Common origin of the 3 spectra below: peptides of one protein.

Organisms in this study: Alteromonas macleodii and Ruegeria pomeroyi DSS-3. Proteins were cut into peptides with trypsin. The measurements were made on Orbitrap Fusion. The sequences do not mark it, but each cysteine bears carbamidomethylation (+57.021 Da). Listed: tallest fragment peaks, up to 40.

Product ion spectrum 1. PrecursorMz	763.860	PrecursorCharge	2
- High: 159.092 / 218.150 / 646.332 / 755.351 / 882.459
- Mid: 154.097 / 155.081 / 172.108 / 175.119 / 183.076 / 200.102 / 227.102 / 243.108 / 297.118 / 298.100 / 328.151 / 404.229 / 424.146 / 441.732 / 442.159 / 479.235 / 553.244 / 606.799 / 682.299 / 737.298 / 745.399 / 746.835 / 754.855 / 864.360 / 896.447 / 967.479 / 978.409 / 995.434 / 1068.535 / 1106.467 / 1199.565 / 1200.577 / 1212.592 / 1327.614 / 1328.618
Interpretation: QADGSWHVNQWAK
Chance of being right: 99%
Runners-up: nothing close
Matched peaks: {"218.15": "y2", "404.23": "y3", "646.33": "y5", "745.40": "y6", "882.46": "y7", "441.73": "y7++", "1068.54": "y8", "1212.59": "y10", "606.80": "y10++", "1327.61": "y11", "200.10": "b2", "995.43": "b9", "183.08": "b2-NH3", "297.12": "b3-H2O", "298.10": "b3-NH3", "442.16": "b5-NH3", "864.36": "b8-NH3", "978.41": "b9-NH3", "1106.47": "b10-NH3", "553.24": "b10-H2O++", "682.30": "b12-NH3++", "172.11": "a2", "754.86": "parent-H2O++", "755.35": "parent-NH3++", "243.11": "int. NQ", "479.24": "int. HVNQ", "159.09": "imm. W"}
Probably co-isolated: VPETMATSAAYVER/2 at m/z 762.87, with y1 175.12, y8 896.45, y9 967.48, y11 1199.57, y12 1328.62

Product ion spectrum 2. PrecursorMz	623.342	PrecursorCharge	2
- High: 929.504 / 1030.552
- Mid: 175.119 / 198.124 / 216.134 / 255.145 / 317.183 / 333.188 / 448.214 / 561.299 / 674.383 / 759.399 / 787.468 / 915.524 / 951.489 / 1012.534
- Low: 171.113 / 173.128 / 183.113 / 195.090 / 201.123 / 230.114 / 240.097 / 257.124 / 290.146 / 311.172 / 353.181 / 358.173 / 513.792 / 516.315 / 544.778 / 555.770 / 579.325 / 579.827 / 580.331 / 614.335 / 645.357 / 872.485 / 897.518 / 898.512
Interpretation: SKTGINELLRD
Chance of being right: 99%
Runners-up: nothing close
Matched peaks: {"290.15": "y2", "516.32": "y4", "645.36": "y5", "759.40": "y6", "872.49": "y7", "929.50": "y8", "1030.55": "y9", "579.83": "y10++", "216.13": "b2", "317.18": "b3", "1012.53": "y9-H2O", "198.12": "b2-H2O", "614.34": "parent-H2O++", "171.11": "int. GI", "580.33": "y10++ M+1"}
Probably co-isolated: VTQQILLDGTR/2 at m/z 622.35, with y1 175.12, b2 201.12, y3 333.19, y4 448.21, y5 561.30, y6 674.38, y7 787.47, y8 915.52

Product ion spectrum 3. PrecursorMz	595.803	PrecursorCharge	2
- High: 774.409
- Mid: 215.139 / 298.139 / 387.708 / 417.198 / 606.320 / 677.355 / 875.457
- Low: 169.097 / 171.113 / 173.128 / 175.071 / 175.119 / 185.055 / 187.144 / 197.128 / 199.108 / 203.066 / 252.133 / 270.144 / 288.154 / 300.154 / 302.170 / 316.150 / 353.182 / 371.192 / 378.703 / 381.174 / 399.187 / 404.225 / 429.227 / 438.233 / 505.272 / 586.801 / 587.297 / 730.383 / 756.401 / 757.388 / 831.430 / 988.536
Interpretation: DSITPATTGATR
Chance of being right: 99%
Runners-up: nothing close
Matched peaks: {"175.12": "y1", "404.23": "y4", "505.27": "y5", "606.32": "y6", "677.36": "y7", "774.41": "y8", "387.71": "y8++", "875.46": "y9", "438.23": "y9++", "988.54": "y10", "203.07": "b2", "316.15": "b3", "417.20": "b4", "756.40": "y8-H2O", "757.39": "y8-NH3", "378.70": "y8-H2O++", "429.23": "y9-H2O++", "185.06": "b2-H2O", "298.14": "b3-H2O", "399.19": "b4-H2O", "175.07": "a2", "288.15": "a3", "586.80": "parent-H2O++", "169.10": "int. PA", "171.11": "int. TP-CO", "187.14": "int. IT-CO", "197.13": "int. IT-H2O", "199.11": "int. TP", "215.14": "int. IT", "252.13": "int. TPA-H2O", "270.14": "int. TPA", "302.17": "int. SIT", "371.19": "int. TPAT"}

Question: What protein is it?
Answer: 2,3,4,5-tetrahydropyridine-2,6-dicarboxylate N-succinyltransferase (dapD, Q5LN75, Ruegeria pomeroyi).

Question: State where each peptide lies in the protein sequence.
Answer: DSITPATTGATR (18-29), QADGSWHVNQWAK (50-62), SKTGINELLRD (265-275).

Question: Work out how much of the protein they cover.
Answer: 36/275 residues (13%).